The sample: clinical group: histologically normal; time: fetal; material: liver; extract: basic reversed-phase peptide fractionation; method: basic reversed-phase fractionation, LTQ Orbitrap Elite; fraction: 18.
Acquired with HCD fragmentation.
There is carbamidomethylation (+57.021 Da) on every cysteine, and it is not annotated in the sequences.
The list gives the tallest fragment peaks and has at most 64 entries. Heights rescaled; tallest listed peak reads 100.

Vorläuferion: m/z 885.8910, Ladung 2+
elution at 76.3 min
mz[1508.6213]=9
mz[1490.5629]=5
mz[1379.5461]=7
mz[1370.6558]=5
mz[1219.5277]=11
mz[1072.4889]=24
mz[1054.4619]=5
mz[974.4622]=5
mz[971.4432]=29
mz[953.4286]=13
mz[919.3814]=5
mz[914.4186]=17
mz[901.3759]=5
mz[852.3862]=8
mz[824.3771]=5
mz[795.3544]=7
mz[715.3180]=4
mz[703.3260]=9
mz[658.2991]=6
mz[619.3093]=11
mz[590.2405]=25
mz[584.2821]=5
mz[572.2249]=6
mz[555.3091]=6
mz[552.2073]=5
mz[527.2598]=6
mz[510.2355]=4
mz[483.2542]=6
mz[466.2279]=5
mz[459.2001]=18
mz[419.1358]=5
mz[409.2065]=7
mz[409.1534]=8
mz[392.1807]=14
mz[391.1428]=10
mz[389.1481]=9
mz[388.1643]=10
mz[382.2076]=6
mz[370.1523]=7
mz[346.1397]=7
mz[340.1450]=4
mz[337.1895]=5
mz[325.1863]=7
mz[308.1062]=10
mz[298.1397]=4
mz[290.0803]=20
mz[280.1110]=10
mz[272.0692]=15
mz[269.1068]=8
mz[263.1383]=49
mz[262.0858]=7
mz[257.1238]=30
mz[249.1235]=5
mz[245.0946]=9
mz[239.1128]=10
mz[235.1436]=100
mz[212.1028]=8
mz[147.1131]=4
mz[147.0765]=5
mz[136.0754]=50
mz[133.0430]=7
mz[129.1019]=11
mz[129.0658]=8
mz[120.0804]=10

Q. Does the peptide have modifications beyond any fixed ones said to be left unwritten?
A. No modification to report.

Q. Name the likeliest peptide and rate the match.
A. YVECFTGPNIMAMHT
Certainty: 99%

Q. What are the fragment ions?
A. 257.1238 y2 | 388.1643 y3 | 459.2001 y4 | 590.2405 y5 | 703.3260 y6 | 914.4186 y8 | 971.4432 y9 | 1072.4889 y10 | 1508.6213 y13 | 263.1383 b2 | 392.1807 b3 | 552.2073 b4 | 239.1128 y2-H2O | 370.1523 y3-H2O | 572.2249 y5-H2O | 953.4286 y9-H2O | 795.3544 y14-H2O++ | 235.1436 a2 | 212.1028 int PN | 249.1235 int FT | 262.0858 int EC-CO | 269.1068 int MH | 272.0692 int EC-H2O | 280.1110 int CF-CO | 290.0803 int EC | 308.1062 int CF | 325.1863 int PNI | 340.1450 int AMH | 382.2076 int GPNI | 389.1481 int VEC | 391.1428 int CFT-H2O | 409.1534 int CFT | 527.2598 int PNIMA | 658.2991 int PNIMAM | 120.0804 imm. F | 133.0430 imm. C(cam) | 136.0754 imm. Y

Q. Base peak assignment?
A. The ion a2 accounts for m/z 235.1436: the first 2 residues (YV), charge 1+, minus CO.

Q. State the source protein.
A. Phytanoyl-CoA dioxygenase, peroxisomal (PHYH, O14832), residues 142 to 156.